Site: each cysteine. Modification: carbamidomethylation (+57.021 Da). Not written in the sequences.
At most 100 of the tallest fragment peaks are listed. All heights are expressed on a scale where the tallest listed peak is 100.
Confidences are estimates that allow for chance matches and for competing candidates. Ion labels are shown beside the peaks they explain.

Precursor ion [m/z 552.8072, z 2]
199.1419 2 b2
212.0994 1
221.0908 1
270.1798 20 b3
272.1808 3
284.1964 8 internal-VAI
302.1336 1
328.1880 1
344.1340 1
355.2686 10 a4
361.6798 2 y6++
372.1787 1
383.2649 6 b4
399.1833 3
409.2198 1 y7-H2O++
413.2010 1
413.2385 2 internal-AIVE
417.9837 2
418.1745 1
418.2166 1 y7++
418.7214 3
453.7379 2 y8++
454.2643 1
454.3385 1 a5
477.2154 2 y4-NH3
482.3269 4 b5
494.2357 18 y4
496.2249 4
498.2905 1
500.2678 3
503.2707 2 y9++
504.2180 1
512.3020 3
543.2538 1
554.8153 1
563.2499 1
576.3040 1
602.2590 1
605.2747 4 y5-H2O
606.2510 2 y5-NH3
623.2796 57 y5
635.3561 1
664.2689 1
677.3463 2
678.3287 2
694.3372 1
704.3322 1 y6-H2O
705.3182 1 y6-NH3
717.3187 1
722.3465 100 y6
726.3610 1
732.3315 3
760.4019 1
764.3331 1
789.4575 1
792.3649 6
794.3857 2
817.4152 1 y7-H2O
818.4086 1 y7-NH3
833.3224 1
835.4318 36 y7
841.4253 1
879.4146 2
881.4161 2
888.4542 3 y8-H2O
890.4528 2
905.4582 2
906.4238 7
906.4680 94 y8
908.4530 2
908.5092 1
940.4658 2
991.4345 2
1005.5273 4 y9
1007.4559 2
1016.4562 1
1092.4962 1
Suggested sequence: VVAIVESTMR - almost certain
Elemental formula: C47H85N13O15S | Intensity explained: 81% | Cleavages seen: 6 of 9 | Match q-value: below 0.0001

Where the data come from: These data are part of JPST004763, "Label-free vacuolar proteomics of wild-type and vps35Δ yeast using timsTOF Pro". Source species: Saccharomyces cerevisiae. Experimental condition: strain: BY4741; material: isolated vacuoles; genotype: vps35 deletion; time: stationary phase. Proteins were proteolysed with trypsin. Acquisition instrument: timsTOF Pro.